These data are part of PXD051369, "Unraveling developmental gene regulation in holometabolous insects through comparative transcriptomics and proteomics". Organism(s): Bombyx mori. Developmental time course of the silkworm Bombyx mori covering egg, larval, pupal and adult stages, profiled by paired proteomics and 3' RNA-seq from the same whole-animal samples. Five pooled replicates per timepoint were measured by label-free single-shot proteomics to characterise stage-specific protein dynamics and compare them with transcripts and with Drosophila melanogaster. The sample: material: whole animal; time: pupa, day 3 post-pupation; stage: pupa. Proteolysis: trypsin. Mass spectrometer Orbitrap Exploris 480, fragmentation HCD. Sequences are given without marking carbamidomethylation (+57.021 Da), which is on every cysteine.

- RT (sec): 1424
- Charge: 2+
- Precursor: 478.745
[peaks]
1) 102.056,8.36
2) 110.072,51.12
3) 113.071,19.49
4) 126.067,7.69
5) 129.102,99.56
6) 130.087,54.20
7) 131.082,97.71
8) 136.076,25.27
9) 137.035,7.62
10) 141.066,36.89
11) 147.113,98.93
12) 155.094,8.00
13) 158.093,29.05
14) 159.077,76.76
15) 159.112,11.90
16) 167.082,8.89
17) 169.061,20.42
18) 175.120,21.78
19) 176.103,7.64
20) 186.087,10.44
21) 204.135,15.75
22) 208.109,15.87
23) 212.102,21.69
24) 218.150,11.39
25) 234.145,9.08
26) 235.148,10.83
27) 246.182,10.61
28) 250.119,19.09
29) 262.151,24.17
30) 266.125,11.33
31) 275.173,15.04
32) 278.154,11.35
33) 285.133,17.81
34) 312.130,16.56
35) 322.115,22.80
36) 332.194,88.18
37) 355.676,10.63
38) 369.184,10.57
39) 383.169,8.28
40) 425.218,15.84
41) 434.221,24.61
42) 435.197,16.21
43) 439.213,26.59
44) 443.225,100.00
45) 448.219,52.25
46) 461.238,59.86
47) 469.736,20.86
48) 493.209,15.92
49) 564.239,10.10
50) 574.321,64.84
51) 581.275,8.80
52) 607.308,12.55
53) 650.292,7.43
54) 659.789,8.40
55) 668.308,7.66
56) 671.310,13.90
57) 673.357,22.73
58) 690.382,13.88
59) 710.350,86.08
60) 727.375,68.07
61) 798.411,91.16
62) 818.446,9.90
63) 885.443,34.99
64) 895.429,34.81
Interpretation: ASAH(+15.99)LEGGAK
Conf.: probable, 90%
Mods: oxidation on H4; Elemental formula: C39H65N13O15; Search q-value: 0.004; Measured neutral mass: 955.475 Da; Stretches of unproven order: none
Assignments:
- 102.056: imm(E)
- 110.072: imm(H)
- 129.102: y(1)-H2O
- 130.087: y(1)-NH3
- 131.082: a(2)
- 141.066: b(2)-H2O
- 147.113: y(1)
- 159.077: b(2)
- 186.087: int. GGA
- 212.102: b(3)-H2O
- 218.150: y(2)
- 275.173: y(3)
- 312.130: int. SAH(+15.99)
- 332.194: y(4)
- 355.676: y(7)-NH3++
- 383.169: b(4)
- 425.218: int. SAH(+15.99)L
- 434.221: y(9)-H2O++
- 443.225: y(9)++
- 461.238: y(5)
- 469.736: prec-H2O++
- 574.321: y(6)
- 710.350: y(7)-NH3
- 727.375: y(7)
- 798.411: y(8)
- 885.443: y(9)